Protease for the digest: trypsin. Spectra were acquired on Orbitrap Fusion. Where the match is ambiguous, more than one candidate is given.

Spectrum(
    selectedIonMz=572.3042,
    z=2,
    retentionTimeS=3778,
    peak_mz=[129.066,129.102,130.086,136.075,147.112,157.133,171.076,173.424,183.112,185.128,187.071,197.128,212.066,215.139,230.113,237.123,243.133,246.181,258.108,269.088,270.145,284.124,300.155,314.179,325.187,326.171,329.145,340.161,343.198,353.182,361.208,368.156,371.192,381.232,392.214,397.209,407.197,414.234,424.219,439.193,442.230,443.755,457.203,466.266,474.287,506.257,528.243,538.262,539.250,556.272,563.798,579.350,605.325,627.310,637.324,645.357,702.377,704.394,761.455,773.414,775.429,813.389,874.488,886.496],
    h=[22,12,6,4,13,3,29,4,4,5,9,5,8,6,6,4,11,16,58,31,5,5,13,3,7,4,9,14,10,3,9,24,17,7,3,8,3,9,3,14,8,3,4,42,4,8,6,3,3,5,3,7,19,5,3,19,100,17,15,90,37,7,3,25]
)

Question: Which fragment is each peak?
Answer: 129.066 (b2), 129.102 (y1-18), 130.086 (y1-17), 147.112 (y1), 157.133 (internal LA-28), 185.128 (internal LA), 187.071 (internal GE), 215.139 (internal EL-28), 230.113 (a3), 243.133 (internal EL), 246.181 (y2), 258.108 (b3), 300.155 (internal GEL), 314.179 (y6-18^2), 343.198 (y3-18), 353.182 (b4-18), 361.208 (y3), 371.192 (b4), 414.234 (a5), 424.219 (b5-18), 442.230 (b5), 443.755 (y9^2), 474.287 (y4), 538.262 (b7-18), 556.272 (b7), 645.357 (y6), 702.377 (y7), 773.414 (y8), 886.496 (y9)

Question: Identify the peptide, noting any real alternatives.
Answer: {"AGELAGGNIDVK": "99%"}